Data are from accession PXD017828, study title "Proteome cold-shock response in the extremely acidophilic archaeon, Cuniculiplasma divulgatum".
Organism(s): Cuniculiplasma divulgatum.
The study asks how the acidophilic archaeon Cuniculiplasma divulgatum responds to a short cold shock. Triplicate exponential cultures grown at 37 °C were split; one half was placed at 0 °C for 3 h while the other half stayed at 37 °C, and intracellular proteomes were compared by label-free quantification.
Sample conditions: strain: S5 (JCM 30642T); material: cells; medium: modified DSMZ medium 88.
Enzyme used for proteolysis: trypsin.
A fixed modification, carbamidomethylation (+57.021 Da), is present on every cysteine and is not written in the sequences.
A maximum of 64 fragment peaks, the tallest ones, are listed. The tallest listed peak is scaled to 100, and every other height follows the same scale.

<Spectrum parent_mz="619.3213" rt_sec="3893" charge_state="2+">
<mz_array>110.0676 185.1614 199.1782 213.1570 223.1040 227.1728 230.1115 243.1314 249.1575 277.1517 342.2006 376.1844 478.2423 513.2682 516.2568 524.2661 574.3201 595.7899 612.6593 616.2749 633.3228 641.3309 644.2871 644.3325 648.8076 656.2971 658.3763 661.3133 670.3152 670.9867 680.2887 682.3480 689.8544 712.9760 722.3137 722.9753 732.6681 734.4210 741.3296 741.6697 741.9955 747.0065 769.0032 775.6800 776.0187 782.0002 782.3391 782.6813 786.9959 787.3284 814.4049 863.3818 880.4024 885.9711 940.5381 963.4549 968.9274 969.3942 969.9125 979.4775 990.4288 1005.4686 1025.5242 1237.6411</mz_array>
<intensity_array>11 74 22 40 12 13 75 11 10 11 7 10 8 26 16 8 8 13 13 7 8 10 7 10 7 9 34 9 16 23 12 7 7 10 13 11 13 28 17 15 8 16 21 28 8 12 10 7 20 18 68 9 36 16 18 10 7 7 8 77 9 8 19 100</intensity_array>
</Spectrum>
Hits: {"TSDTVLEIFGR": 0.60, "another sequence or form": 0.40}
Measured neutral mass: 1236.628 Da
Ion assignments:
* 734.42 = y(6)
* 1237.64 = precursor